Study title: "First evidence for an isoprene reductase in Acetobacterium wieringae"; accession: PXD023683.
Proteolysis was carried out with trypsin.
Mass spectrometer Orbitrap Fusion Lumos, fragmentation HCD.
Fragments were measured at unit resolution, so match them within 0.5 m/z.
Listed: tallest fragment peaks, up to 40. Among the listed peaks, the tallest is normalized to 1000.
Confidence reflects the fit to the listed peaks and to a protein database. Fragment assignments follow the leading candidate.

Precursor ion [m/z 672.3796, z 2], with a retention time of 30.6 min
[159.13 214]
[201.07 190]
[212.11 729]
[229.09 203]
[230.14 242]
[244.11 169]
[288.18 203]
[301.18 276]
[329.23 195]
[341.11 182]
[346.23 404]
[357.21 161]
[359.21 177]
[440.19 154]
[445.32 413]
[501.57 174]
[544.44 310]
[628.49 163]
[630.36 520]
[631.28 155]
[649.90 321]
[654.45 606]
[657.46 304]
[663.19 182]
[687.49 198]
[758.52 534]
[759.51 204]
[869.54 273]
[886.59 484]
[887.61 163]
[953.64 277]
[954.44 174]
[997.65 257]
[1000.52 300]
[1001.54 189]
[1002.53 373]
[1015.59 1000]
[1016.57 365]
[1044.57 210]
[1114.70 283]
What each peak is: [(1015.59, "y10"), (212.11, "b3-H2O"), (758.52, "y8"), (886.59, "y9"), (445.32, "y5"), (346.23, "y4"), (1016.57, "y10 13C"), (544.44, "y6"), (657.46, "y7"), (1114.70, "y11"), (301.18, "a4"), (869.54, "y9-NH3"), (997.65, "y10-H2O"), (230.14, "b3"), (159.13, "b2"), (759.51, "y8 13C"), (687.49, "b7"), (329.23, "b4"), (201.07, "y2-NH3"), (887.61, "y9 13C"), (440.19, "b5-H2O")]
Candidates, best first: {"ASAVEQTLVVGAAK": 0.99}
Modified residues: none | Bonds covered: 9 of 13 | Order not shown by the fragments: A1-S2, G11-K14